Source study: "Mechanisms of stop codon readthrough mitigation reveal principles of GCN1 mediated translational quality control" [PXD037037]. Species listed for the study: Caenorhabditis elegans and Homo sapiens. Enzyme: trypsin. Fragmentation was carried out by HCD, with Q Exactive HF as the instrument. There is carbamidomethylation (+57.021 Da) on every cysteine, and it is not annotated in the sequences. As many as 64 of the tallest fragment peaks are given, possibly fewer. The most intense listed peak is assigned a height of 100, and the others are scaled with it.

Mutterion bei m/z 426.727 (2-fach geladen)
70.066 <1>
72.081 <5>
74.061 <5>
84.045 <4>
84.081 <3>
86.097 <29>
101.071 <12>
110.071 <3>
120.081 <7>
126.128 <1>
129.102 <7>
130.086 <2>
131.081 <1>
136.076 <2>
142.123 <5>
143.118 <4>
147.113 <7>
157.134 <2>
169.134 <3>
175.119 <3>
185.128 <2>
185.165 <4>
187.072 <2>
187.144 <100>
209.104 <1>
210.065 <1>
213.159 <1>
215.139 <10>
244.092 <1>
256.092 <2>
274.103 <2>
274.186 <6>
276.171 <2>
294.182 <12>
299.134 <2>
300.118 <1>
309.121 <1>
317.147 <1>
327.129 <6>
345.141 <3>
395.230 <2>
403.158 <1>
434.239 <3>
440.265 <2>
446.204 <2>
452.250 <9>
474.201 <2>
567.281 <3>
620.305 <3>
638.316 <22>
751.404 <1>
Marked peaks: 147.11 y1; 294.18 y2; 395.23 y3; 452.25 y4; 567.28 y5; 638.32 y6; 751.40 y7; 215.14 b2; 129.10 y1-H2O; 130.09 y1-NH3; 276.17 y2-H2O; 434.24 y4-H2O; 620.31 y6-H2O; 74.06 a1; 187.14 a2; 157.13 int(IA-CO); 185.13 int(IA); 187.07 int(AD); 244.09 int(ADG); 256.09 int(DGT-H2O); 274.10 int(DGT); 345.14 int(ADGT); 84.08 immonium K-NH3; 86.10 immonium L/I; 120.08 immonium F
Suggested sequence: TIADGTFK (confidence 0.50); or TLADGTFK (confidence 0.50)
The sequence fits with Ile and with Leu.